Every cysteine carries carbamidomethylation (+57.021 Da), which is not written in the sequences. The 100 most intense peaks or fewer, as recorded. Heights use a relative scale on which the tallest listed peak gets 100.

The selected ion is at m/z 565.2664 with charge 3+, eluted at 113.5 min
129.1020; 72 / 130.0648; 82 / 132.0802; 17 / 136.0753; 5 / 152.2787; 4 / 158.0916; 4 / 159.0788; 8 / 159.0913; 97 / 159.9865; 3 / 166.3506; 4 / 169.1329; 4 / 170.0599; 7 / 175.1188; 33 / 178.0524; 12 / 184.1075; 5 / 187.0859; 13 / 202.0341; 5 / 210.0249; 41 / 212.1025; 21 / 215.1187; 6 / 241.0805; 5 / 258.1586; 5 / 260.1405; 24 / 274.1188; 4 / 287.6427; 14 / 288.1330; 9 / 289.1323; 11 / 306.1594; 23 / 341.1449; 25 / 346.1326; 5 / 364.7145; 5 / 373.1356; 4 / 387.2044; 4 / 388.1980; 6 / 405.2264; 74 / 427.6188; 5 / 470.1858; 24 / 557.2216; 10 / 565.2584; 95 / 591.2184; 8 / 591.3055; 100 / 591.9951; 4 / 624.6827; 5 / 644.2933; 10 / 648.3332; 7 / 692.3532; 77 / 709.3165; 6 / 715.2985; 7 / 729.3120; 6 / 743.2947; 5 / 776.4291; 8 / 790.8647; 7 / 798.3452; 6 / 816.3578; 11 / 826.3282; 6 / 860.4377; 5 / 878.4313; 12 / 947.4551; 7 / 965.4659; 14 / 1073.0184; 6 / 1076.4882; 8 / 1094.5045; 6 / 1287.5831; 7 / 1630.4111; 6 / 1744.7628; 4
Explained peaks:
  175.1188 y1
  306.1594 y2
  405.2264 y3
  591.3055 y4
  692.3532 y5
  878.4313 y6
  965.4659 y7
  1094.5045 y8
  260.1405 b2
  729.3120 b6
  816.3578 b7
  158.0916 y1-NH3
  289.1323 y2-NH3
  388.1980 y3-NH3
  287.6427 y4-NH3++
  947.4551 y7-H2O
  1076.4882 y8-H2O
  709.3165 y11-NH3++
  798.3452 b7-H2O
  184.1075 internal PN-CO
  212.1025 internal PN
  274.1188 internal SW
  288.1330 internal WT
  341.1449 internal PNE
  373.1356 internal NEE
  387.2044 internal TWV
  470.1858 internal PNEE
  557.2216 internal PNEES
  743.2947 internal PNEESW
  159.0913 imm W
Leading candidate: MKPNEESWTWVMR, 0.98
Modifications: none
Theoretical neutral mass: 1692.7752 Da
Precursor mass error: +1.3 ppm
Cleavages seen: 9 of 12
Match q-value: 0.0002
Stretches of unproven order: M1-K2, P3-E5

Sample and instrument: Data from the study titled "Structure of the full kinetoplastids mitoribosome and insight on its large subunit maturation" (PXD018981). The study's record names Leishmania tarentolae and Trypanosoma cruzi cruzi. Proteins precipitated in cold ammonium acetate/methanol, digested with trypsin, analysed by nanoLC-MS/MS on a Q Exactive Plus with EASY-nanoLC 1000, label-free. The proteins underwent trypsin digestion.